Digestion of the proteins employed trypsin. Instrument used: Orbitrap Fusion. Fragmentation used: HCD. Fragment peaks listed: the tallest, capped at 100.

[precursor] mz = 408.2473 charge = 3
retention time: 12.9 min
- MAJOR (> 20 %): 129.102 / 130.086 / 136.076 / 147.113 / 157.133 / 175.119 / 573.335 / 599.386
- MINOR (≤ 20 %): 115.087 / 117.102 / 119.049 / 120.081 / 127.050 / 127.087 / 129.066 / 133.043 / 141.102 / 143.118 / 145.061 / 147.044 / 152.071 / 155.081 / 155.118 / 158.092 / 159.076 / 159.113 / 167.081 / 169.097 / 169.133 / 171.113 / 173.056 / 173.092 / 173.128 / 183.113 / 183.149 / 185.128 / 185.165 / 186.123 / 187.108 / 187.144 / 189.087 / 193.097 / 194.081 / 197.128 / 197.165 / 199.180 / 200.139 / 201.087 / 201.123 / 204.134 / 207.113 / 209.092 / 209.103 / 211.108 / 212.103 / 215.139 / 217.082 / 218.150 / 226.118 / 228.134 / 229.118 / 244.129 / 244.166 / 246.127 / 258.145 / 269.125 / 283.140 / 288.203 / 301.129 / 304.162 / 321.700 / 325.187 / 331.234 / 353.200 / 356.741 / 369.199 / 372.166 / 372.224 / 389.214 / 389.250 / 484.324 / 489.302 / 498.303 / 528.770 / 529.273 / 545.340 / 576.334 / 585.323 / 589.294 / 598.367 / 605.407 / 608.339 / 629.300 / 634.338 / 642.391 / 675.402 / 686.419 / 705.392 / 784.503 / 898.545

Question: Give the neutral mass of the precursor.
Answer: The neutral mass is 1221.720 Da, from (m/z − 1.00728) × 3.

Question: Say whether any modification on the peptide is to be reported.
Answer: No reportable modification.

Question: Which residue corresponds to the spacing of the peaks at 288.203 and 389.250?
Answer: Between the peaks lies a gap of 101.047, matching threonine (T), for which the residue mass is 101.048.

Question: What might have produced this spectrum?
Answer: {"VQPNGKPLTIR": "99%"}

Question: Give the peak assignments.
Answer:
y1	175.119
y5	599.386
y3-H2O 2+	186.123
b2	228.134
y7	784.503
a2	200.139
b2-NH3	211.108
y1-NH3	158.092
y9 2+	498.303
y3	389.250
y3-NH3	372.224
y8	898.545
y4-H2O	484.324
y2	288.203
b6-NH3 2+	304.162
b3	325.187
int(PNG)	269.125
y9-H2O 2+	489.302

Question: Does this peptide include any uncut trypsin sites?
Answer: No, none.

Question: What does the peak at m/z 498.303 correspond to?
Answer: The m/z 498.303 peak is y9 2+, meaning the last 9 residues (PNGKPLTIR), charge 2+.

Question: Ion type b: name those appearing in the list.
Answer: b2 and b3.